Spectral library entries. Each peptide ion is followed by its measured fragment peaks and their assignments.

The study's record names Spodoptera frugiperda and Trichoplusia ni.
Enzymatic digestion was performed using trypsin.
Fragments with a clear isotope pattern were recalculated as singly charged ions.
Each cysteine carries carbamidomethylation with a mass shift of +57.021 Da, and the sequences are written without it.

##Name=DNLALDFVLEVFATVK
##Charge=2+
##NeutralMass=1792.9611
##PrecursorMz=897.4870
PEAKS
120.0809 7 immonium F,
129.1025 6 y1-H2O,
133.0860 11,
147.1127 9 y1,
185.0556 6,
185.1284 6 LA internal,
202.0825 9 a2,
212.0665 8 b2-H2O,
213.0506 8 b2-NH3,
230.0772 100 b2,
243.1340 6 LE internal,
246.1819 6 y2,
298.1390 5,
315.1661 10 a3,
322.2375 7,
325.1500 5 b3-H2O,
342.2042 6 VLE internal,
343.1610 63 b3,
347.2284 10 y3,
362.1703 5 DFV internal,
369.1760 8,
376.1871 6 LDF internal,
397.1707 9 b4-NH3,
401.2190 5,
414.1985 21 b4,
418.2665 12 y4,
475.2570 7 LDFV internal,
489.2722 5 FVLE internal,
565.3358 17 y5,
604.2979 9,
664.4021 8 y6,
703.3650 6,
793.4454 10 y7,
906.5311 17 y8,
1005.6022 10 y9,
1152.6667 10 y10,
1267.7021 6 y11,
1268.6917 8,
1380.7841 5 y12,
1451.8149 6 y13
Confidence in the match: 0.99

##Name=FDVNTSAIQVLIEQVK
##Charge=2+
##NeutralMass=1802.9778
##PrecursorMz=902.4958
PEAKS
120.0809 63 immonium F,
129.1024 17 y1-H2O,
147.1127 26 y1,
175.1191 19,
187.1076 34 DV-CO internal,
199.1804 15 LI-CO internal,
214.1184 19 VN internal,
215.1025 34 DV internal,
216.0972 33 NT internal,
217.0975 15,
227.1754 20 LI internal,
235.1074 44 a2,
246.1810 16 y2,
263.1024 100 b2,
315.1659 14 VNT internal,
341.2186 16 IQV internal,
343.2058 18,
344.1437 53,
356.1573 15,
357.2144 16 y3-NH3,
362.1704 15 b3,
374.2398 23 y3,
430.2419 26,
457.2325 21,
485.2719 17 y4-H2O,
503.2833 55 y4,
583.3464 16,
616.3674 38 y5,
729.4510 47 y6,
828.5192 29 y7,
939.5522 25 y8-NH3,
956.5784 32 y8,
1069.6621 34 y9,
1077.6097 18,
1103.6121 16,
1140.6963 23 y10,
1174.6475 25,
1227.7292 34 y11,
1245.6860 40,
1442.8221 14 y13
Confidence in the match: 0.99